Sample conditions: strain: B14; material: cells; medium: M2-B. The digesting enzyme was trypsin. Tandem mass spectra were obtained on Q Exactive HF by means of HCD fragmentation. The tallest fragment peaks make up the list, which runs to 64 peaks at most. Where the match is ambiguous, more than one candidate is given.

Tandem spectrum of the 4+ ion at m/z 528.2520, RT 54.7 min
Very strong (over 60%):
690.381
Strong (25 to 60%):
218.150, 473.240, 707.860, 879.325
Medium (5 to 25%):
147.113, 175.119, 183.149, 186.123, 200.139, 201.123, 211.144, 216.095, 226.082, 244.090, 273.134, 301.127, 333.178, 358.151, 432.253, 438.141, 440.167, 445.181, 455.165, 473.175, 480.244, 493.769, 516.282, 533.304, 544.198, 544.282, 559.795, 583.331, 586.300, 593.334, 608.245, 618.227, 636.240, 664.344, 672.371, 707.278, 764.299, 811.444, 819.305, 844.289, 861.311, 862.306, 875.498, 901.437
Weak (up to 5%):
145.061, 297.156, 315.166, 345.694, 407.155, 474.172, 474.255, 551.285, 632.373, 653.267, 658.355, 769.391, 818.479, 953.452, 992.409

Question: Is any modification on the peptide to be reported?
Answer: No, none.

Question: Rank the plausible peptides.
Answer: DGYHYQDINEGKPIFDAK - 99%

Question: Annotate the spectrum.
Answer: 145.06 (a_2), 147.11 (y_1), 183.15 (int. PI-28), 186.12 (int. GK), 200.14 (y_2-18), 201.12 (y_2-17), 211.14 (int. PI), 218.15 (y_2), 244.09 (int. QD), 273.13 (int. YH-28), 301.13 (int. YH), 315.17 (y_3-18), 333.18 (y_3), 345.69 (y_6(2+)), 358.15 (int. GYH), 407.16 (int. YQD), 440.17 (b_7(2+)), 445.18 (a_4), 455.17 (b_4-18), 473.18 (b_4), 473.24 (int. PIFD), 480.24 (y_4), 493.77 (y_9-18(2+)), 551.29 (y_10-17(2+)), 559.80 (y_10(2+)), 593.33 (y_5), 608.25 (a_5), 618.23 (b_5-18), 636.24 (b_5), 672.37 (y_6-18), 690.38 (y_6), 764.30 (b_6), 818.48 (y_7), 861.31 (b_7-18), 862.31 (b_7-17), 875.50 (y_8), 879.33 (b_7), 992.41 (b_8)

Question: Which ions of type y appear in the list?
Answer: y1, y2, y3, y4, y5, y6, y7, y8 and y10.